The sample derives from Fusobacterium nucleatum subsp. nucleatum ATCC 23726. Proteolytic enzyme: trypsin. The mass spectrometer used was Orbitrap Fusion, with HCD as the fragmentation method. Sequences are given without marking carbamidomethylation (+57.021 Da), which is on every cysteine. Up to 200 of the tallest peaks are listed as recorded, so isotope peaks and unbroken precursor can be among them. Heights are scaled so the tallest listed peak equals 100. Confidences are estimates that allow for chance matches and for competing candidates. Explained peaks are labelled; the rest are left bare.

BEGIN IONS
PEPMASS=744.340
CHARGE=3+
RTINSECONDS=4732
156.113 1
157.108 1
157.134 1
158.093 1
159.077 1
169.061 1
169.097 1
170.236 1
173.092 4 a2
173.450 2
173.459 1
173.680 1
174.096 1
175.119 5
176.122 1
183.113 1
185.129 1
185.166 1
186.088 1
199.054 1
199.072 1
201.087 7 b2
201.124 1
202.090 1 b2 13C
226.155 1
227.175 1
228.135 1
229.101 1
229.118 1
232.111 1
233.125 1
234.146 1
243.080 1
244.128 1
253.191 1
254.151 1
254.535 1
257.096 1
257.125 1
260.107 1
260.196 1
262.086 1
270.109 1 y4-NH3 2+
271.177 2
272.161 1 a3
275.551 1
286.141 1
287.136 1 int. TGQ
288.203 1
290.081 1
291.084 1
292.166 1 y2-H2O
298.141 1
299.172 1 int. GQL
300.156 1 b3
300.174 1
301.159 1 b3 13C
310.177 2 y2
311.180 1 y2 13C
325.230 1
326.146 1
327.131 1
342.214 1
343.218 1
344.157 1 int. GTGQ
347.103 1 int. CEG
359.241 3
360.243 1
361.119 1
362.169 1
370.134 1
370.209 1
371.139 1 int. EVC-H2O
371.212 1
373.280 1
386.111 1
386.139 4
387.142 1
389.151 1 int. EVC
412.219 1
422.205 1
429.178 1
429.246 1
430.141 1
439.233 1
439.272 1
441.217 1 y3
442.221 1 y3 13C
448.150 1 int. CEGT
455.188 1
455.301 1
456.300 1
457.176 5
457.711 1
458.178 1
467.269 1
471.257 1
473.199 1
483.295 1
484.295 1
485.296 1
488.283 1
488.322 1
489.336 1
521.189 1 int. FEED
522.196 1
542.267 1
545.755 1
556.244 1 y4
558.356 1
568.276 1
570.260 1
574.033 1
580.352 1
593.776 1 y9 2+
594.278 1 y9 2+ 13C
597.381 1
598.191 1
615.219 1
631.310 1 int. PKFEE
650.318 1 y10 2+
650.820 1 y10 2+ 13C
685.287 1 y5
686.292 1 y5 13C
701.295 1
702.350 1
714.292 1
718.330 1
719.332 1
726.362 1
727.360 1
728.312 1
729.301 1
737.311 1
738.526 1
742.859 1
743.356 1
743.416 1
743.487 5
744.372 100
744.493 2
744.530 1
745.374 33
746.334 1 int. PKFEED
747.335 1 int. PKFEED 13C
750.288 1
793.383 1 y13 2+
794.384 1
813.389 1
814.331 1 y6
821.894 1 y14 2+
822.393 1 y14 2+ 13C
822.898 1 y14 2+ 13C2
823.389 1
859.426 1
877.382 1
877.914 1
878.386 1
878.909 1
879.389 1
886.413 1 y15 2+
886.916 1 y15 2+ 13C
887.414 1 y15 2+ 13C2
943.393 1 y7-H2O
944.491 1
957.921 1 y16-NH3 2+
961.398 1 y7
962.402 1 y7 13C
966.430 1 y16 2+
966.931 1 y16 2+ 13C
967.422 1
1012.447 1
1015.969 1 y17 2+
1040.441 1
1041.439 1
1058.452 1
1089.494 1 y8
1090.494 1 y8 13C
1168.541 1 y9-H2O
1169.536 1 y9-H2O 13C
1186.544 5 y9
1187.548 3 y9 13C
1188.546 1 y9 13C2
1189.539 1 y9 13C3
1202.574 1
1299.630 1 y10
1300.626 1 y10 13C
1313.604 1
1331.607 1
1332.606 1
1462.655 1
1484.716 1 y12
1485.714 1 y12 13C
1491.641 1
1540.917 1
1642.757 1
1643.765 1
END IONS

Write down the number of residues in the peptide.
19 residues.

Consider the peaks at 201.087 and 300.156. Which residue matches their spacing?
With a residue mass of 99.068, valine (V) matches the gap of 99.069.

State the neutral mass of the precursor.
The calculation (m/z − 1.00728) × 3 returns 2229.998 Da.

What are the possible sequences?
AEVCEGTGQLPKFEEDMYK (confident)

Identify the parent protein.
Serine--tRNA ligase (serS, Q8RH11), residues 201 to 219.

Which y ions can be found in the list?
y2, y3, y4, y5, y6, y7, y8, y9, y10, y12, y13, y14, y15, y16 and y17.